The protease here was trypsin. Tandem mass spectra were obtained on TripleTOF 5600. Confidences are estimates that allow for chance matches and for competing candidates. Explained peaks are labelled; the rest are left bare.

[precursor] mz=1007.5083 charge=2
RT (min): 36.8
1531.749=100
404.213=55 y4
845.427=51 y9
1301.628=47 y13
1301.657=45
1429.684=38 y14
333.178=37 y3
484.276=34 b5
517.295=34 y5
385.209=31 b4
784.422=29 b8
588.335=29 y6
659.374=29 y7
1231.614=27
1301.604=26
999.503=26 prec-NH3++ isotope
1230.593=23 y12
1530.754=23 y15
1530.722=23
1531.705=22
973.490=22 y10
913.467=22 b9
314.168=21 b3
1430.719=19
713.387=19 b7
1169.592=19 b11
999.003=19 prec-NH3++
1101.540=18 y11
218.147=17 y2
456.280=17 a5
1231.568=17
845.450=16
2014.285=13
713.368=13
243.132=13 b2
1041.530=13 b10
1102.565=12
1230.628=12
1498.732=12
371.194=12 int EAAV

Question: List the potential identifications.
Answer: LEAAVTQAEQQGEAALADAK (confidence 0.99)

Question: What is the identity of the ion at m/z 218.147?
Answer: The signal at m/z 218.147 is annotated y2: the last 2 residues (AK), charge 1+.